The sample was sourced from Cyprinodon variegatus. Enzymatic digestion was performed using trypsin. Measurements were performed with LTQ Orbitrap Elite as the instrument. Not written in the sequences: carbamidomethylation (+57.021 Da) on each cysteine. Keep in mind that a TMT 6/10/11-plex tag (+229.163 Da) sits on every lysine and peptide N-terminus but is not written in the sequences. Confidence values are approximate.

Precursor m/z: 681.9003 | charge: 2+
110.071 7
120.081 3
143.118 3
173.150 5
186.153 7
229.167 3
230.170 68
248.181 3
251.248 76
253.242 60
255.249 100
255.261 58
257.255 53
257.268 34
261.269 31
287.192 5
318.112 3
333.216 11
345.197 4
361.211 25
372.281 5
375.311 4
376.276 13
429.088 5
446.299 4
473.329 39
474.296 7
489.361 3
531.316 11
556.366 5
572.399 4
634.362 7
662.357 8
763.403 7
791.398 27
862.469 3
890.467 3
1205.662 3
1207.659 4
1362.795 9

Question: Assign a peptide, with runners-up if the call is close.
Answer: MIGMEVPK (secure)

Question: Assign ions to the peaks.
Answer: cleaved tag (230.17), GME internal (318.11), a1 (333.22), b1 (361.21), y1 (376.28), a2 (446.30), y2 (473.33), b2 (474.30), b3 (531.32), y3 (572.40), a4 (634.36), b4 (662.36), a5 (763.40), b5 (791.40), a6 (862.47), b6 (890.47), parent (1362.80)

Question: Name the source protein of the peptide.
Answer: glutathione transferase (A0A3Q2EA68), residues 123 to 130.

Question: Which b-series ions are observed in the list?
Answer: b1, b2, b3, b4, b5 and b6.